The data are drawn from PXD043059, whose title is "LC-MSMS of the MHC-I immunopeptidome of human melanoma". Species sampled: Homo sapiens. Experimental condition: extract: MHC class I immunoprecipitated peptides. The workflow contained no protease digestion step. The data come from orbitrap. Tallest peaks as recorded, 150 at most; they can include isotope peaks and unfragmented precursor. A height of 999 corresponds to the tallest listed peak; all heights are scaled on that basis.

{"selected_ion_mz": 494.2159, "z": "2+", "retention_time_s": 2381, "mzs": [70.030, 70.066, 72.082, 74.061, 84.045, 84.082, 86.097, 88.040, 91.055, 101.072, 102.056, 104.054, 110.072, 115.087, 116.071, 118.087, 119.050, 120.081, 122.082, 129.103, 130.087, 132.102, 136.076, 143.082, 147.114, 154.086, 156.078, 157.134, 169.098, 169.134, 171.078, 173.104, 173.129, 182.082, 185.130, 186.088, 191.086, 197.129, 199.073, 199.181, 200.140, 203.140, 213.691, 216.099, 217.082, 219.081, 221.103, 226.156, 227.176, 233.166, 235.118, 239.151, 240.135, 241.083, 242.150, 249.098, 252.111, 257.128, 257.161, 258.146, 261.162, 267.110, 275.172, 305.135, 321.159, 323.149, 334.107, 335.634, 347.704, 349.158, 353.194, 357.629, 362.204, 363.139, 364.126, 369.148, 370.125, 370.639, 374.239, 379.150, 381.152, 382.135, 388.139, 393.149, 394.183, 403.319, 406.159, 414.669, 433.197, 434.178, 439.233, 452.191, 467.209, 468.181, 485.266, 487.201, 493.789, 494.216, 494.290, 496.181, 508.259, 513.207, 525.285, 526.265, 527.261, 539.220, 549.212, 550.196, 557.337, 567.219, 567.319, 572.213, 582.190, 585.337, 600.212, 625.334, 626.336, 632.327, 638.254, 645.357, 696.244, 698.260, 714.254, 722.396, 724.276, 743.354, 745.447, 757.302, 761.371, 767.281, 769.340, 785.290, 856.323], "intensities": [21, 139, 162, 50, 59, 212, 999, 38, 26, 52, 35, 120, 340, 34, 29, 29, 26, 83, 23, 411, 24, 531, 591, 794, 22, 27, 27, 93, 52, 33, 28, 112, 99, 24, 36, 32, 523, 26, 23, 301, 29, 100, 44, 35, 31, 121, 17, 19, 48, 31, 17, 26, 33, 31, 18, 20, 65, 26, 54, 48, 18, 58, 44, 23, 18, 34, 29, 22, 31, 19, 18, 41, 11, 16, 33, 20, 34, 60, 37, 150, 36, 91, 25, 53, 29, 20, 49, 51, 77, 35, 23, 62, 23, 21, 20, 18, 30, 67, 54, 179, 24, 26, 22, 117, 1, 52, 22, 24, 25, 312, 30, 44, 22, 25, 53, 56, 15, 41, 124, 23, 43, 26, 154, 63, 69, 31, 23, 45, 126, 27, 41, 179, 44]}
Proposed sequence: SMDEHNAAL - 99%
Modifications: none
Theoretical neutral mass: 986.4127 Da
Precursor error: +4.6 ppm
Bond coverage: 7 of 8
Taxon: Homo sapiens
Order not fixed by the main ion series: S1-M2
Peaks accounted for: 86.097 (immonium L/I), 132.102 (y1), 191.086 (a2), 110.072 (immonium H), 785.290 (b7), 496.181 (int(DEHN)), 714.254 (b6), 219.081 (b2), 104.054 (immonium M), 203.140 (y2), 382.135 (int(DEH)), 494.216 (precursor++), 452.191 (int(EHNA)), 84.045 (immonium E-H2O), 600.212 (b5), 393.149 (b7++), 856.323 (b8), 572.213 (a5), 696.244 (b6-H2O), 769.340 (y7), 357.629 (b6++), 88.040 (immonium D), 185.130 (y2-H2O), 381.152 (int(EHN)), 102.056 (immonium E), 323.149 (int(HNA)), 364.126 (int(DEH-H2O)), 394.183 (int(HNAA)), 334.107 (b3), 767.281 (b7-H2O), 257.128 (int(NAA)), 508.259 (y5-NH3), 525.285 (y5), 582.190 (b5-H2O)